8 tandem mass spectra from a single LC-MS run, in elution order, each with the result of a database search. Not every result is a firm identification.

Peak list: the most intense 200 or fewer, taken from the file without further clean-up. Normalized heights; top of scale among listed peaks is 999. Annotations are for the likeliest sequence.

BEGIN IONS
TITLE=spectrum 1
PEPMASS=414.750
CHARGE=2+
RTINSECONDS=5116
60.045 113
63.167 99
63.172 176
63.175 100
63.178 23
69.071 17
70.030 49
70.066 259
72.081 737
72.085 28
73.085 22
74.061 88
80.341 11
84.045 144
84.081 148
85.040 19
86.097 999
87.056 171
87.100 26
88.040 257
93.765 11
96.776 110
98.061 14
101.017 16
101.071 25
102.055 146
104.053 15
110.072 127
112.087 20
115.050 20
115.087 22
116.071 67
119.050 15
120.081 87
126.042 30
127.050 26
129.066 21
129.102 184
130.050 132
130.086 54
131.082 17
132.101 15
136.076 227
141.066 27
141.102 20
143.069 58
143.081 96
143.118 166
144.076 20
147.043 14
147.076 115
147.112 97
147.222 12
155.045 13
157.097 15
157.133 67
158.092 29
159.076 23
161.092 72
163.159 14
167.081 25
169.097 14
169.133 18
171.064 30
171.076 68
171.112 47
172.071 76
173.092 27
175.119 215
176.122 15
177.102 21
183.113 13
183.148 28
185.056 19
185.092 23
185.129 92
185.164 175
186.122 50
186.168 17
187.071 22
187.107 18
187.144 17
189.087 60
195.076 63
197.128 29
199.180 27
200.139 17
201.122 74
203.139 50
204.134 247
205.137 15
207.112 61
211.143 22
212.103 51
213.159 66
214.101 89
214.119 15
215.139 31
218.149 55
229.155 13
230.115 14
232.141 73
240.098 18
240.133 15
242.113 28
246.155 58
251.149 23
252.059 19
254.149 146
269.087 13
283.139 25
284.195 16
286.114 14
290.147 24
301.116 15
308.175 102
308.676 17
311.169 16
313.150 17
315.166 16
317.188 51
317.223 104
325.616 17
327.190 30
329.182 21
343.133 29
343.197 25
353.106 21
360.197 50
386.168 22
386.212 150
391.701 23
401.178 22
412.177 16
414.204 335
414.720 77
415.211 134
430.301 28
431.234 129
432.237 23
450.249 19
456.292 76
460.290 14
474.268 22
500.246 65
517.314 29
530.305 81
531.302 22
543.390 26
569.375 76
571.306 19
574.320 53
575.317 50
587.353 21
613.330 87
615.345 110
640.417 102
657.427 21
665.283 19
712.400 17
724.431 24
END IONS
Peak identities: y1 (147.112) | y2 (204.134) | y3 (317.223) | y4 (430.301) | y5 (543.390) | y6 (657.427) | b2 (172.071) | b3 (286.114) | y1-H2O (129.102) | y1-NH3 (130.086) | y2-H2O (186.122) | y2-NH3 (187.107) | b2-NH3 (155.045) | b3-NH3 (269.087) | a1 (87.056) | a2 (144.076) | imm. K-NH3 (84.081) | imm. L/I (86.097) | imm. L/I isotope (87.100) | y2 isotope (205.137)
Call: NGNLLIGK (85%); or another sequence or form (15%)

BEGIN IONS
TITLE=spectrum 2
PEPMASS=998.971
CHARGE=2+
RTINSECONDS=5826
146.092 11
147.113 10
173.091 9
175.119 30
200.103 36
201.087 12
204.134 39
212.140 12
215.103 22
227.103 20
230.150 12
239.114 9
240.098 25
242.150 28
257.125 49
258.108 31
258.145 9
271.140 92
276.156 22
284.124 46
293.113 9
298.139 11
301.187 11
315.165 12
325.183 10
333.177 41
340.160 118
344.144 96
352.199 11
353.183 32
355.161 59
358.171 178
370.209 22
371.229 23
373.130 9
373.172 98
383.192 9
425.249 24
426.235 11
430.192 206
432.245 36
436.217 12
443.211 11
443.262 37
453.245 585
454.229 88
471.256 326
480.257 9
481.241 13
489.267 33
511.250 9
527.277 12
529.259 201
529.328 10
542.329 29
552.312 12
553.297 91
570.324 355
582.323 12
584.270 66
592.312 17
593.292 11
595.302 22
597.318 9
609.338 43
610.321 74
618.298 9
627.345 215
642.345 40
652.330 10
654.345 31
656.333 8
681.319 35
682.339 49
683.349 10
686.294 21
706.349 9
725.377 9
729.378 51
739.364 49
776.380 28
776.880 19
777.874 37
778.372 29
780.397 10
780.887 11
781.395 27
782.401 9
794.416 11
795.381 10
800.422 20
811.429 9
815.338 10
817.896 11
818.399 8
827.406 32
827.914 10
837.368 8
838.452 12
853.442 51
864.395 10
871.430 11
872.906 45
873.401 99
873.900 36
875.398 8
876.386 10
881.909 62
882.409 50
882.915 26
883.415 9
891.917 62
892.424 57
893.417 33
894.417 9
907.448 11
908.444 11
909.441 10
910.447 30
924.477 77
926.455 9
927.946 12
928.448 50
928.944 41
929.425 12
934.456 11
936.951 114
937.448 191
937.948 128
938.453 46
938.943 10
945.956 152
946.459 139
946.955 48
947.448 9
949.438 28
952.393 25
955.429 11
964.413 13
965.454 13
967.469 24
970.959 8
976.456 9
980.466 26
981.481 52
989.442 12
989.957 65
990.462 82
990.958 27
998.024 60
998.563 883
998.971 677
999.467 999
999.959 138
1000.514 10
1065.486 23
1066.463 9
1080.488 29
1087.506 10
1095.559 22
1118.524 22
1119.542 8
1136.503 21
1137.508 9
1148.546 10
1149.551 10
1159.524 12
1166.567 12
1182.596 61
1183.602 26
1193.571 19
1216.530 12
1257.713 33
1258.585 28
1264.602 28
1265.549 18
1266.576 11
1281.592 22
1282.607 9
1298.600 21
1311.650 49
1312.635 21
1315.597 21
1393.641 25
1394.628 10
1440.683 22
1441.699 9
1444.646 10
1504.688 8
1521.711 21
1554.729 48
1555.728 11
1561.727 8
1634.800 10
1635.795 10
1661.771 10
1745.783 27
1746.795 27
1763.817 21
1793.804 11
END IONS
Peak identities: y1 (147.113) | y2 (276.156) | y4 (432.245) | y5 (595.302) | y6 (682.339) | y7 (781.395) | y8 (910.447) | y9 (1095.559) | y10 (1182.596) | y11 (1311.650) | y11++ (656.333) | y12 (1440.683) | y13 (1554.729) | y13++ (777.874) | y14++ (827.406) | y15++ (891.917) | y16++ (949.438) | b2 (215.103) | b3 (344.144) | b4 (443.211) | b6 (686.294) | b7 (815.338) | b9 (1087.506) | b10 (1216.530) | b11 (1315.597) | y2-H2O (258.145) | b11-NH3 (1298.600) | precursor-H2O++ (989.957) | precursor++ (998.971) | y13++ isotope (778.372) | y7 isotope (782.401) | y14++ isotope (827.914) | y15++ isotope (892.424) | precursor-H2O++ isotope (990.462) | precursor-H2O++ 2nd isotope (990.958) | precursor++ isotope (999.467) | y10 isotope (1183.602) | y12 isotope (1441.699) | y13 isotope (1555.728)
Call: VDEVNEESK(+57.02)EVSYGVEK (30%); or VDEVNEESKE(+57.02)VSYGVEK (10%); or another sequence or form (60%)

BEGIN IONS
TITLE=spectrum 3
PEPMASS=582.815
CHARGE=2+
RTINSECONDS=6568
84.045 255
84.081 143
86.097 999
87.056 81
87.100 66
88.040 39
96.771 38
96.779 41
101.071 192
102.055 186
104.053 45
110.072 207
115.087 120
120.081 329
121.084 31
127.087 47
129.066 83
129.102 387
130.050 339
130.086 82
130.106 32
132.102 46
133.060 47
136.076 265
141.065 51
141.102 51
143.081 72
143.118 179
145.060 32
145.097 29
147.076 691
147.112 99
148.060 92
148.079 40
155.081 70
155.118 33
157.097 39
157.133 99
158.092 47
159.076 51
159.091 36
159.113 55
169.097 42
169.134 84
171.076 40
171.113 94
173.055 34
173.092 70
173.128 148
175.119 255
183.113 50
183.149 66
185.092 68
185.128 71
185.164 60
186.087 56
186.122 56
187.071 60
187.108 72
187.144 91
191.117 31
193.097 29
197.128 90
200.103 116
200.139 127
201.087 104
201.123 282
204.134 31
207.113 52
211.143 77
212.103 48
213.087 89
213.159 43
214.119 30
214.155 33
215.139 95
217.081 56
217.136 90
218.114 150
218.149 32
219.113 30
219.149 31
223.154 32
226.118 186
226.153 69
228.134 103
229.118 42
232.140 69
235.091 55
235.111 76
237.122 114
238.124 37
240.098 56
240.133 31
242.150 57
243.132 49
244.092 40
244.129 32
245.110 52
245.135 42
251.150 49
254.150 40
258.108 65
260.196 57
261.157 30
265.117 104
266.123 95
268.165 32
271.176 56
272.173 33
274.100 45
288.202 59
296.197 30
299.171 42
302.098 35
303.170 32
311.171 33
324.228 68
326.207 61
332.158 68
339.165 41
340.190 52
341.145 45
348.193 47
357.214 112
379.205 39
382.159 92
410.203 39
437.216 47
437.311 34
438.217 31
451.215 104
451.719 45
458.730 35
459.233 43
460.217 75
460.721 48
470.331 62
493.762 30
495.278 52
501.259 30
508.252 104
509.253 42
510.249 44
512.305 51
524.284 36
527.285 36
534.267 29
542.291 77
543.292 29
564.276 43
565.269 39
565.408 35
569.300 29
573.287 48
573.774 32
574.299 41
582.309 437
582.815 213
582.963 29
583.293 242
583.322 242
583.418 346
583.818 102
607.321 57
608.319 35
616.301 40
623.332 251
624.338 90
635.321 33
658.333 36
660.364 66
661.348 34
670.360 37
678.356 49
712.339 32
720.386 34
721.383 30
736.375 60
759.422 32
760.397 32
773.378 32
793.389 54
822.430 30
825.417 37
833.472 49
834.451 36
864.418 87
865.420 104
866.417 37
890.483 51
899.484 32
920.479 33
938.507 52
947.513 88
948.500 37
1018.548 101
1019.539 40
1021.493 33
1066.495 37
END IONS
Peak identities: y1 (147.076) | y2 (218.114) | y4 (332.158) | y6 (542.291) | y7 (670.360) | y9 (920.479) | b2 (245.135) | b4 (495.278) | b5 (623.332) | b6 (720.386) | b7 (833.472) | b8 (890.483) | b9 (947.513) | b10 (1018.548) | y1-H2O (129.066) | y1-NH3 (130.050) | y2-H2O (200.103) | y2-NH3 (201.087) | y3-NH3 (258.108) | b5-H2O++ (303.170) | b10-NH3++ (501.259) | a2 (217.136) | precursor-NH3++ (574.299) | precursor++ (582.815) | internal-GGA (186.087) | internal-LGG (228.134) | internal-PLG (268.165) | internal-LGGA (299.171) | internal-MIHQ (510.249) | imm. Q-NH3 (84.045) | imm. L/I (86.097) | imm. Q (101.071) | imm. M (104.053) | imm. H (110.072) | imm. L/I isotope (87.100) | y1 isotope (148.079) | y6 isotope (543.292) | precursor++ isotope (583.322) | precursor++ 2nd isotope (583.818) | b5 isotope (624.338) | b6 isotope (721.383)
Call: IMIHQPLGGAQ (99%)

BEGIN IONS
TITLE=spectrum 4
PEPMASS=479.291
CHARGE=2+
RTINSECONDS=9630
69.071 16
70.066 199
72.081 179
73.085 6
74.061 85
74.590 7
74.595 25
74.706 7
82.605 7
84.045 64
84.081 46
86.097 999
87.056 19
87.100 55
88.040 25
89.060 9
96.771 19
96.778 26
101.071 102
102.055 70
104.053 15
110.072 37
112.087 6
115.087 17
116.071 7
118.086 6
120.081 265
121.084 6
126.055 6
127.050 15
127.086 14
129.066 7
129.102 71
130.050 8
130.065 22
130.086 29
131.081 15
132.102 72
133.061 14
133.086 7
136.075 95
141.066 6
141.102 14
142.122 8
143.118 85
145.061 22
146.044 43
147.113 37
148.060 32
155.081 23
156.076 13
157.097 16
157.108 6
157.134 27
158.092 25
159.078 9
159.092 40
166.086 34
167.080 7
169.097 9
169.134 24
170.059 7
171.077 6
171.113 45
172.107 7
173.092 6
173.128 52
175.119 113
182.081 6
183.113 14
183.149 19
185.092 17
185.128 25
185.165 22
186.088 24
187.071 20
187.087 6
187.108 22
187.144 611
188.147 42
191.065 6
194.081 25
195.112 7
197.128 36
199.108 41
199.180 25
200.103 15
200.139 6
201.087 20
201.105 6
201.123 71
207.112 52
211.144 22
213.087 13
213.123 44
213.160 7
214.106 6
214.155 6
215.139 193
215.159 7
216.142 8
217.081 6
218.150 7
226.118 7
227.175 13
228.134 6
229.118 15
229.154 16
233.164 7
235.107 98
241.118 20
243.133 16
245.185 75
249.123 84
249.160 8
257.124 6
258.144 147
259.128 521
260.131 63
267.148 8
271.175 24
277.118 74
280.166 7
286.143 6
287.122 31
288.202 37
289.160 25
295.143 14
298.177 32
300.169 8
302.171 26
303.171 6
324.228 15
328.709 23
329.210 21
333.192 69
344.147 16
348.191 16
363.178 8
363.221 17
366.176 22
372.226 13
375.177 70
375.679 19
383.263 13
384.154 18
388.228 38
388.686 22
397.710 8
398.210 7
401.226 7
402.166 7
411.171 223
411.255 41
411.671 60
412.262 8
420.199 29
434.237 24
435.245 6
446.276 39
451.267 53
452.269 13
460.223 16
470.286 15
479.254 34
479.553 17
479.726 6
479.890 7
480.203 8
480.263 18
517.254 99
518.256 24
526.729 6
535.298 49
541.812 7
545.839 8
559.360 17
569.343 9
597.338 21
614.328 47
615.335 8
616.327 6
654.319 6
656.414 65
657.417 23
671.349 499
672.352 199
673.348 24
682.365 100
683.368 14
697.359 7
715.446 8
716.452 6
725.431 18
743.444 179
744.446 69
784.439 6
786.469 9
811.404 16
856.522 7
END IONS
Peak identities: y1 (147.113) | y2 (333.192) | y3 (446.276) | y4 (559.360) | y5 (656.414) | y5++ (328.709) | y6 (743.444) | y6++ (372.226) | y7 (856.522) | b2 (215.139) | b3 (302.171) | y1-H2O (129.102) | y1-NH3 (130.086) | y6-H2O (725.431) | y6-H2O++ (363.221) | b2-H2O (197.128) | a1 (74.061) | a2 (187.144) | precursor-H2O++ (470.286) | internal-LSP-H2O (280.166) | internal-LSP (298.177) | internal-PLL (324.228) | imm. P (70.066) | imm. K-NH3 (84.081) | imm. L/I (86.097) | imm. W (159.092) | imm. L/I isotope (87.100) | a2 isotope (188.147) | b2 isotope (216.142) | y5 isotope (657.417) | y6 isotope (744.446)
Call: TLSPLLWK (85%); or another sequence or form (15%)

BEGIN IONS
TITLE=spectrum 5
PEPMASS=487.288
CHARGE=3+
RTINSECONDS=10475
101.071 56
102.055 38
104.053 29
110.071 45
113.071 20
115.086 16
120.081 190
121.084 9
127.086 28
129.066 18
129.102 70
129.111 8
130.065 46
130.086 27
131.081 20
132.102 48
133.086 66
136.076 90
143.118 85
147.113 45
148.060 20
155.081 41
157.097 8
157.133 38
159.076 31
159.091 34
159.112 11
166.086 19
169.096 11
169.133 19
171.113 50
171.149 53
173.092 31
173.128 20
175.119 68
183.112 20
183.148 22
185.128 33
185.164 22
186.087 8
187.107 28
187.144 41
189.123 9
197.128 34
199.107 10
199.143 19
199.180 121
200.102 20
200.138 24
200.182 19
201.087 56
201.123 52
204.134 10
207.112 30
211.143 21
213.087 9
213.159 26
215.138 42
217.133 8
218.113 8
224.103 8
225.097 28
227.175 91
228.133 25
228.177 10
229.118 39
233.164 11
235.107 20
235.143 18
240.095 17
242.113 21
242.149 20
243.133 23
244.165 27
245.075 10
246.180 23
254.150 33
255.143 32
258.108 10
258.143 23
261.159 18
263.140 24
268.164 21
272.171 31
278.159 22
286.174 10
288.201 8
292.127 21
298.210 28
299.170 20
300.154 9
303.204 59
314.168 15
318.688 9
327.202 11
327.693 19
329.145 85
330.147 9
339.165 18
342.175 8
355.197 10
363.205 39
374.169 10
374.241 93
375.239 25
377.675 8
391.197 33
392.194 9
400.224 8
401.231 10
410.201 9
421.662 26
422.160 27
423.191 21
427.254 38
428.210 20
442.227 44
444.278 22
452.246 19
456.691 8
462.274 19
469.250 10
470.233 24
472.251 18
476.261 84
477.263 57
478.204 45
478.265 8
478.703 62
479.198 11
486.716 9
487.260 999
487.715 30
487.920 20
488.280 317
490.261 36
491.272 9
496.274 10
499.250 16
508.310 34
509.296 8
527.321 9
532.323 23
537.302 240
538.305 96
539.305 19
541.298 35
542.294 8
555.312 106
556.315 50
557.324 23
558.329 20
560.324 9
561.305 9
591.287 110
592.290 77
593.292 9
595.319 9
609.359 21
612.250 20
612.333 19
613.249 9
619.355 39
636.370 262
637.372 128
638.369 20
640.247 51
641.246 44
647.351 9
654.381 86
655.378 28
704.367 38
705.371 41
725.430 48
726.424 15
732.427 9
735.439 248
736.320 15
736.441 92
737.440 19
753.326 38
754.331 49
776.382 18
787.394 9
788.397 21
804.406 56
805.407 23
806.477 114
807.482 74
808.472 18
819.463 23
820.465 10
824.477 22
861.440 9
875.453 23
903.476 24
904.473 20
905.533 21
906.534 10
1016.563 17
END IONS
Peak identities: y1 (147.113) | y2 (246.180) | y3 (303.204) | y4 (374.241) | y5 (537.302) | y6 (636.370) | y6++ (318.688) | y7 (735.439) | y8 (806.477) | y9 (905.533) | b2 (227.175) | b3 (298.210) | b4 (427.254) | b5 (555.312) | b6 (654.381) | b8 (824.477) | y1-H2O (129.102) | y1-NH3 (130.086) | y3-NH3 (286.174) | y10-NH3 (1016.563) | a2 (199.180) | a5 (527.321) | internal-AGV (228.133) | internal-YAG (292.127) | internal-QVA (299.170) | internal-LAE (314.168) | internal-AEQ (329.145) | internal-VYAG (391.197) | internal-AEQV (428.210) | internal-LAEQ (442.227) | imm. Q (101.071) | imm. E (102.055) | imm. Y (136.076) | a2 isotope (200.182) | b2 isotope (228.177) | internal-AEQ isotope (330.147) | y5 isotope (538.305) | y5 2nd isotope (539.305) | b5 isotope (556.315) | b5 2nd isotope (557.324) | y6 isotope (637.372) | y6 2nd isotope (638.369) | y7 isotope (736.441) | y7 2nd isotope (737.440) | y8 isotope (807.482) | y9 isotope (906.534)
Call: ILAEQVAVVYAGVK (99%)

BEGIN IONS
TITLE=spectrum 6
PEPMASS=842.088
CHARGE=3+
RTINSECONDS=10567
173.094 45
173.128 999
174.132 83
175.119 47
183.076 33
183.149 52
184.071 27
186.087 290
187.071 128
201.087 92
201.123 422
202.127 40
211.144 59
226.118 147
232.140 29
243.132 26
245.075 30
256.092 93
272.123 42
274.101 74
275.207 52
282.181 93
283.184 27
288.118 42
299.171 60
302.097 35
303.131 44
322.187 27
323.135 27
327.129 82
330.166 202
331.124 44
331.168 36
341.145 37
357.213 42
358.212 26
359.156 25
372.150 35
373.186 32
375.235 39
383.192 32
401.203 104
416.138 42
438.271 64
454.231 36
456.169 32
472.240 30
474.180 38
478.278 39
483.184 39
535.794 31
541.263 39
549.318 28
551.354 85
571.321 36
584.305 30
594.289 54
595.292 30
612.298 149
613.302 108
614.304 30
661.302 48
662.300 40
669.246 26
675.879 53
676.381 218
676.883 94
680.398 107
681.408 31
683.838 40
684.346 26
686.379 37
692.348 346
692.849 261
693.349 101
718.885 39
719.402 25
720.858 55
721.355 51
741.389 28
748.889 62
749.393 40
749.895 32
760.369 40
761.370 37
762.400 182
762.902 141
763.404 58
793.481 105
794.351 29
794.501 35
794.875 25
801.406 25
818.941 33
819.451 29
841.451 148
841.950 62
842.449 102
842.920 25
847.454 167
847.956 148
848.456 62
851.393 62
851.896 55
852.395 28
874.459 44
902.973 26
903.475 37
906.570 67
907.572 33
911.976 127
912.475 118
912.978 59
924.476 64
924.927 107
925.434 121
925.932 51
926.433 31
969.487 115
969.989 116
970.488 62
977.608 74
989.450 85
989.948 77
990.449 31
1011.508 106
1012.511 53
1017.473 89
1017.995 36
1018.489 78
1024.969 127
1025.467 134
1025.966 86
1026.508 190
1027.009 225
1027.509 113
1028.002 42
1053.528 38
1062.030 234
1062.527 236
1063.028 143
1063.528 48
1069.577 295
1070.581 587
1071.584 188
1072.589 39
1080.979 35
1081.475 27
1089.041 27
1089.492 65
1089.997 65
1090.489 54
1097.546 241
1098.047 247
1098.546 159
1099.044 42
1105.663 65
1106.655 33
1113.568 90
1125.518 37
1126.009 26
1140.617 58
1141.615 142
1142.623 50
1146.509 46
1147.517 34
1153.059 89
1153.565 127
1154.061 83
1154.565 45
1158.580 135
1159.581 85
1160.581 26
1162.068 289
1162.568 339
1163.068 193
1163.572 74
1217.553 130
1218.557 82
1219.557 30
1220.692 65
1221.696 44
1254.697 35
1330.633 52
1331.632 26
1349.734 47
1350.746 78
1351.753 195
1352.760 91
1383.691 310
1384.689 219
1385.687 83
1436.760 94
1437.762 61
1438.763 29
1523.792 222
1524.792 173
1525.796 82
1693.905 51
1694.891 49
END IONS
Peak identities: y2 (275.207) | y3 (438.271) | y4 (551.354) | y5 (680.398) | y6 (793.481) | y7 (906.570) | y8 (977.608) | y9 (1105.663) | y10 (1220.692) | y11 (1349.734) | y12 (1436.760) | y12++ (718.885) | y13 (1523.792) | y13++ (762.400) | y14++ (818.941) | y15 (1693.905) | y15++ (847.454) | y16++ (911.976) | y21++ (1162.068) | b2 (201.123) | y16-H2O++ (902.973) | y21-H2O++ (1153.059) | a2 (173.128) | internal-DAAN (372.150) | a2 isotope (174.132) | b2 isotope (202.127) | y13++ isotope (762.902) | y13++ 2nd isotope (763.404) | y15++ isotope (847.956) | y15++ 2nd isotope (848.456) | y16-H2O++ isotope (903.475) | y7 isotope (907.572) | y16++ isotope (912.475) | y16++ 2nd isotope (912.978) | y21-H2O++ isotope (1153.565) | y21-H2O++ 2nd isotope (1154.061) | y21-H2O++ 3rd isotope (1154.565) | y21++ isotope (1162.568) | y21++ 2nd isotope (1163.068) | y21++ 3rd isotope (1163.572) | y10 isotope (1221.696) | y11 isotope (1350.746) | y12 isotope (1437.762) | y12 2nd isotope (1438.763) | y13 isotope (1524.792) | y13 2nd isotope (1525.796)
Call: SIDAANEEGISSEDQALLELYKK with an M+1 precursor (99%)

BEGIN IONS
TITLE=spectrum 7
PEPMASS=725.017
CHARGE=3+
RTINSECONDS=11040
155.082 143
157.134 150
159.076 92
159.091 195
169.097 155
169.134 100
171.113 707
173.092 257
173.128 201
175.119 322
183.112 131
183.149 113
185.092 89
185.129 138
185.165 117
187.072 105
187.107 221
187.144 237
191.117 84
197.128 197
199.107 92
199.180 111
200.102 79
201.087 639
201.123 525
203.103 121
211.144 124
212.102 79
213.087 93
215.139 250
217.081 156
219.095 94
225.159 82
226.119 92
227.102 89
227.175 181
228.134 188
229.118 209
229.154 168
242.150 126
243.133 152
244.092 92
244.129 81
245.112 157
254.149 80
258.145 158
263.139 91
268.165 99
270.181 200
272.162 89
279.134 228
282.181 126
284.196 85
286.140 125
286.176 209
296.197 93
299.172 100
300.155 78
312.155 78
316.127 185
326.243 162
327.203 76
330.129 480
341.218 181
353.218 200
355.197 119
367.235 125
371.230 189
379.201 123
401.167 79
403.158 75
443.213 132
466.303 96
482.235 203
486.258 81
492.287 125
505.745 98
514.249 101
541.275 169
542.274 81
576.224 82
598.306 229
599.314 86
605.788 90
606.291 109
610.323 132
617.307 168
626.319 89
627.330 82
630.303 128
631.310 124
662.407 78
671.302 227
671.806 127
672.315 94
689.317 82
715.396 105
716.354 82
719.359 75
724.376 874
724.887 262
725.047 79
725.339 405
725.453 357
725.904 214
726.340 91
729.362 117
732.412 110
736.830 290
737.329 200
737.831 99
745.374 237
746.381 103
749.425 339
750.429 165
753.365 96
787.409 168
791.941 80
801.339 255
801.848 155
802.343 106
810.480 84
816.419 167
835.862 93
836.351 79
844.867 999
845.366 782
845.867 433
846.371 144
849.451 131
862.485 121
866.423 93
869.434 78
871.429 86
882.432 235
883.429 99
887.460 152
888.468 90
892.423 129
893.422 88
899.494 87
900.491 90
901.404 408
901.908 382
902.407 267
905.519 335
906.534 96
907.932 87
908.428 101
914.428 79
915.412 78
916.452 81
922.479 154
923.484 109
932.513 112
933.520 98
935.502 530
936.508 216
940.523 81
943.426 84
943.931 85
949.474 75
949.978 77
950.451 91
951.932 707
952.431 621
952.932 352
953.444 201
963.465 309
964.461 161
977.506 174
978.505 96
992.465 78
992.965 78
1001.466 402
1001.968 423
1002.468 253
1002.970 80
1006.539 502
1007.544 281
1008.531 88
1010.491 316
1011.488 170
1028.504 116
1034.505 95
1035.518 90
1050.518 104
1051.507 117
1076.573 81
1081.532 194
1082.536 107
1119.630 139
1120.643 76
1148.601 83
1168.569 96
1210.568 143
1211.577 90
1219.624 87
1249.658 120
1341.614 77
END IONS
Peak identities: y1 (175.119) | y5 (598.306) | y6 (745.374) | y7 (882.432) | y9 (1010.491) | y9++ (505.745) | y10 (1081.532) | y11 (1210.568) | y11++ (605.788) | y12 (1341.614) | y13++ (736.830) | y15++ (844.867) | y16++ (901.404) | y17++ (951.932) | y18++ (1001.466) | b2 (171.113) | b3 (270.181) | b4 (371.230) | y15-H2O++ (835.862) | y15-NH3++ (836.351) | y17-NH3++ (943.426) | b4-H2O (353.218) | b5-H2O (466.303) | internal-AGA (200.102) | y5 isotope (599.314) | y11++ isotope (606.291) | y13++ isotope (737.329) | y13++ 2nd isotope (737.831) | y6 isotope (746.381) | y15++ isotope (845.366) | y15++ 2nd isotope (845.867) | y15++ 3rd isotope (846.371) | y7 isotope (883.429) | y16++ isotope (901.908) | y16++ 2nd isotope (902.407) | y17-NH3++ isotope (943.931) | y17++ isotope (952.431) | y17++ 2nd isotope (952.932) | y18++ isotope (1001.968) | y18++ 2nd isotope (1002.468) | y18++ 3rd isotope (1002.970) | y9 isotope (1011.488) | y10 isotope (1082.536) | y11 isotope (1211.577)
Call: AVVTLSEMMEAGAHFGHQTR with an M+1 precursor (85%); or another sequence or form (15%)

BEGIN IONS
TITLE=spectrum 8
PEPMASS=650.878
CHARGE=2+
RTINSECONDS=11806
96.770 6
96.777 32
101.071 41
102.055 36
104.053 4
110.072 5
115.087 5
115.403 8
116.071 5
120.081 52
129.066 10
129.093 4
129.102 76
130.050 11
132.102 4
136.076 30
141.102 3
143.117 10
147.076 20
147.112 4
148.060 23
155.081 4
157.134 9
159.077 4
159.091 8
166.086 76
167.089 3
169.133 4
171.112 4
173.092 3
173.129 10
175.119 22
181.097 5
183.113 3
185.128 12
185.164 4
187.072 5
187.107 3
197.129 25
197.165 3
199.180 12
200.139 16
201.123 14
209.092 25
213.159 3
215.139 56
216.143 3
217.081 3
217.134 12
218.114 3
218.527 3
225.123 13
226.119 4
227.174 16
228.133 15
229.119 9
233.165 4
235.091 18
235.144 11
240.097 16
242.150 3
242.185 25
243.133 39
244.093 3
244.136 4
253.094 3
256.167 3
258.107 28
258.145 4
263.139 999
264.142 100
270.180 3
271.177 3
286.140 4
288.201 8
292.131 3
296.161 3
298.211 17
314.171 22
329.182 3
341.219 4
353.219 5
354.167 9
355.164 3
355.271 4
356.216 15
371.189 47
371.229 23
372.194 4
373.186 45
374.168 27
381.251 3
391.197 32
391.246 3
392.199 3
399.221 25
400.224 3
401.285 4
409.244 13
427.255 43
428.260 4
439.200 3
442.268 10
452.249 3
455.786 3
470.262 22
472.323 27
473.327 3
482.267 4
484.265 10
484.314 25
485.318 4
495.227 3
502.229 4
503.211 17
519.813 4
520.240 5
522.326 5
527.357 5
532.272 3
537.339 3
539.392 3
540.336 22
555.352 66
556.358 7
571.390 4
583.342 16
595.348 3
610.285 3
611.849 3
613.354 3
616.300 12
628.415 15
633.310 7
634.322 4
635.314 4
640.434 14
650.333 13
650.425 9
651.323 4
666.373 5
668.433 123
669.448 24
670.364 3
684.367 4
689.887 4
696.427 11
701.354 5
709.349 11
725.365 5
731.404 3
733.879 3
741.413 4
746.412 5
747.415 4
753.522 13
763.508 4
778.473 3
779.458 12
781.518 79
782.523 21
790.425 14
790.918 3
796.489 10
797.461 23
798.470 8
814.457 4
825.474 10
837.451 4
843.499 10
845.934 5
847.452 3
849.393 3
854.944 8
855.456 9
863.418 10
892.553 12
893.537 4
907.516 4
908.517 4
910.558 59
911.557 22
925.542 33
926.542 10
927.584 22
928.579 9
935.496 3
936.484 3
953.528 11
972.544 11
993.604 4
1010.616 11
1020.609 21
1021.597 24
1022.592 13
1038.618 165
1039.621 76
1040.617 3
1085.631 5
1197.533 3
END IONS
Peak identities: y1 (166.086) | y2 (263.139) | y3 (391.197) | y4 (520.240) | y6 (746.412) | b2 (242.185) | b3 (371.229) | b4 (484.314) | b5 (555.352) | b6 (668.433) | b7 (781.518) | b8 (910.558) | b8++ (455.786) | b9 (1038.618) | b9++ (519.813) | y3-H2O (373.186) | y3-NH3 (374.168) | y4-H2O (502.229) | y4-NH3 (503.211) | y5-NH3 (616.300) | b3-H2O (353.219) | b5-H2O (537.339) | b7-H2O (763.508) | b8-H2O (892.553) | b8-NH3 (893.537) | b9-H2O (1020.609) | b9-NH3 (1021.597) | a5 (527.357) | a6 (640.434) | a7 (753.522) | internal-LA-CO (157.134) | internal-LA (185.128) | internal-LL-CO (199.180) | internal-EL-CO (215.139) | internal-EL-H2O (225.123) | internal-QP (226.119) | internal-LL (227.174) | internal-EQ-H2O (240.097) | internal-EL (243.133) | internal-EQ (258.107) | internal-KE (258.145) | internal-ELA-H2O (296.161) | internal-LAL (298.211) | internal-ELA (314.171) | internal-EQP (355.164) | internal-LLE (356.216) | internal-ELAL (427.255) | internal-KELA (442.268) | imm. Q (101.071) | imm. E (102.055) | imm. F (120.081) | y1 isotope (167.089) | internal-EL-CO isotope (216.143) | internal-EL isotope (244.136) | y2 isotope (264.142) | y3 isotope (392.199) | internal-ELAL isotope (428.260) | b4 isotope (485.318) | b5 isotope (556.358) | y6 isotope (747.415) | b7 isotope (782.523) | b8 isotope (911.557) | b9-NH3 isotope (1022.592) | b9 isotope (1039.621) | b9 2nd isotope (1040.617)
Call: LKELALLEQPF (99%)

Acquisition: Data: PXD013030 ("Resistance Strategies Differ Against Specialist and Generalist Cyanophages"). Sample details: organism: Synechococcus; treatment: cyanophage infection. Proteins were digested with trypsin. The peptide ions were fragmented by HCD; the mass spectrometer was Q Exactive.